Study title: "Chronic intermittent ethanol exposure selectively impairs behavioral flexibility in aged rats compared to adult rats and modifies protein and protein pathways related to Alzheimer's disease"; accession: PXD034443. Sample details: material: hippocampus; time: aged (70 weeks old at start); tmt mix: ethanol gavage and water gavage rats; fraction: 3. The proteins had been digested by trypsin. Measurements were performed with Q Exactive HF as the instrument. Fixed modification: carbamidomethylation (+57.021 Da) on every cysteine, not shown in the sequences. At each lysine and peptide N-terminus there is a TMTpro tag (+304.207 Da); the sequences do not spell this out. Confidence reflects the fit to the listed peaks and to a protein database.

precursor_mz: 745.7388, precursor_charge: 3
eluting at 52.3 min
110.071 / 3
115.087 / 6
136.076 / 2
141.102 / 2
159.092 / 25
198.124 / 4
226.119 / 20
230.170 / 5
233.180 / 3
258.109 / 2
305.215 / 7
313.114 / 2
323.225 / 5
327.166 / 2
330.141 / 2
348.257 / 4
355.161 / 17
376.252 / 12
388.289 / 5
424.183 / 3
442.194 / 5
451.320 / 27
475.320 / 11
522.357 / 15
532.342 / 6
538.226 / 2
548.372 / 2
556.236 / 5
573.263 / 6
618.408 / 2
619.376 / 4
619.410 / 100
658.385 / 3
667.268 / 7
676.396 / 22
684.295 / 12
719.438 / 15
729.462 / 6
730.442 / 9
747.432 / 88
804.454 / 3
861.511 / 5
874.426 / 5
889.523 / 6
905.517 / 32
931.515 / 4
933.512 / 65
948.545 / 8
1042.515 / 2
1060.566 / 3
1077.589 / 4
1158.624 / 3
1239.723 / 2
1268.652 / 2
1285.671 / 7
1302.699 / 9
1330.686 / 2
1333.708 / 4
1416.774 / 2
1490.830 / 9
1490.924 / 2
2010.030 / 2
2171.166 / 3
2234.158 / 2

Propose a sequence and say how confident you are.
1. AVGSGAWPQESNQPAK (very high)

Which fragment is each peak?
y1 = 451.32, y2 = 522.36, y3 = 619.41, y5 = 861.51, y6 = 948.55, y7 = 1077.59, y9 = 1302.70, b1 = 376.25, b2 = 475.32, b3 = 532.34, b4 = 619.38, b5 = 676.40, b6 = 747.43, b7 = 933.51, b9 = 1158.62, y4-H2O = 729.46, y4-NH3 = 730.44, y6-NH3 = 931.52, y7-NH3 = 1060.57, y9-NH3 = 1285.67, b5-H2O = 658.39, a1 = 348.26, a6 = 719.44, a7 = 905.52, int PQ-CO = 198.12, int PQ = 226.12, int QE = 258.11, int SNQ = 330.14, int PQE = 355.16, int PQES = 442.19, int PQESN = 556.24, int PQESNQ = 684.30, imm W = 159.09, intact tag = 305.22